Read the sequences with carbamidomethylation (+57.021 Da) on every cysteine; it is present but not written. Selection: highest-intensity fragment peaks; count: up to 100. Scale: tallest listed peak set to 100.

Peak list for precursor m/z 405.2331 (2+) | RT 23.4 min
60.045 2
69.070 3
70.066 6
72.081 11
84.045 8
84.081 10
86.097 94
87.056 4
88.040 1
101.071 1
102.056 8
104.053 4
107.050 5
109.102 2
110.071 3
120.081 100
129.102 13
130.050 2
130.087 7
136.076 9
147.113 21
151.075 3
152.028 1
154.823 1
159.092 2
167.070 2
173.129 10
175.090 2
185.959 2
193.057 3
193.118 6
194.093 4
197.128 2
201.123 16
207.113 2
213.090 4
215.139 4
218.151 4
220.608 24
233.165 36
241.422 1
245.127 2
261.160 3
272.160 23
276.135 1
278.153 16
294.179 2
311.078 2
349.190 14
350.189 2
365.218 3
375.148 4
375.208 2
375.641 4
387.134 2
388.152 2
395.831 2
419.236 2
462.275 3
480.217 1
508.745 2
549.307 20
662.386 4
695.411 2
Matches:
1) FISLAMK, probability 99%
Elemental formula: C38H64N8O9S
Calculated monoisotopic mass: 808.4517 Da
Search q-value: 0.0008
Protein: DNA primase small subunit (PRI1, P10363)
Order taken from the database: none
Fragment ions: Imm-S (60.045) | Imm-K-NH3 (84.081) | Imm-L/I (86.097) | Imm-M (104.053) | Imm-F (120.081) | y1-H2O (129.102) | y1-NH3 (130.087) | y1 (147.113) | int(IS-CO) (173.129) | int(IS) (201.123) | a2 (233.165) | b2 (261.160) | int(SLA) (272.160) | y2 (278.153) | y3 (349.190) | y4 (462.275) | y5 (549.307) | y6 (662.386)

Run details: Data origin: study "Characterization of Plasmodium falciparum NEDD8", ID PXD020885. Origin (species): Saccharomyces cerevisiae. Sample details: strain: BY4741; material: anti-HA immunoprecipitate of cell lysate; genotype: wild type; treatment: anti-HA immunoprecipitation; medium: YPD; extract: in-gel tryptic digest. Enzymatic digestion was performed using trypsin. For these measurements the instrument was Q Exactive HF and fragmentation was done by HCD.